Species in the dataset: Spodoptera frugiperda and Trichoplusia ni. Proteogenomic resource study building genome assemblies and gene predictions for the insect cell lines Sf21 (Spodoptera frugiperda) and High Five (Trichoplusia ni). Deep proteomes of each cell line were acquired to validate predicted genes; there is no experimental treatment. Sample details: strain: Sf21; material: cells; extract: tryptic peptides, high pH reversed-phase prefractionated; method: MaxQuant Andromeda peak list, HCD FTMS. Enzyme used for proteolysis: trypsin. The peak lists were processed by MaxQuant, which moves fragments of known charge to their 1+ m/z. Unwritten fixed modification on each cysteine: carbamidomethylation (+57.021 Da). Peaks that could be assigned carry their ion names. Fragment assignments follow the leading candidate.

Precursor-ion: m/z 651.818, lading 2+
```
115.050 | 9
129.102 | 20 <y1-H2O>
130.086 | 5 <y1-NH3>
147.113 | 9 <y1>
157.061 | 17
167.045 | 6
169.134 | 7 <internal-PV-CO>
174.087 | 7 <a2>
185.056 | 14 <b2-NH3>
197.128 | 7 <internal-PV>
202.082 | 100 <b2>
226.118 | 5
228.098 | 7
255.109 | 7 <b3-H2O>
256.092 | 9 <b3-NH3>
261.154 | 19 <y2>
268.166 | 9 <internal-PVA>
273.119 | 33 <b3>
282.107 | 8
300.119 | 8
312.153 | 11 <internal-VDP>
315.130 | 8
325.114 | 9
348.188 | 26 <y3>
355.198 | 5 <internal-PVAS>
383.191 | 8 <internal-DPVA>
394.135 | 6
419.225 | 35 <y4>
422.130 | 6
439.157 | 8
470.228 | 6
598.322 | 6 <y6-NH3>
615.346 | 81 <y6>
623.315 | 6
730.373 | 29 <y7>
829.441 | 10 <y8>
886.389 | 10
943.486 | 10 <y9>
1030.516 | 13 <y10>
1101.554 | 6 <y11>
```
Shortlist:
  SNASNVDPVASNK - 0.99
Elemental formula: C52H87N17O22 | Calculated monoisotopic mass: 1301.6212 Da | Explained intensity: 80% | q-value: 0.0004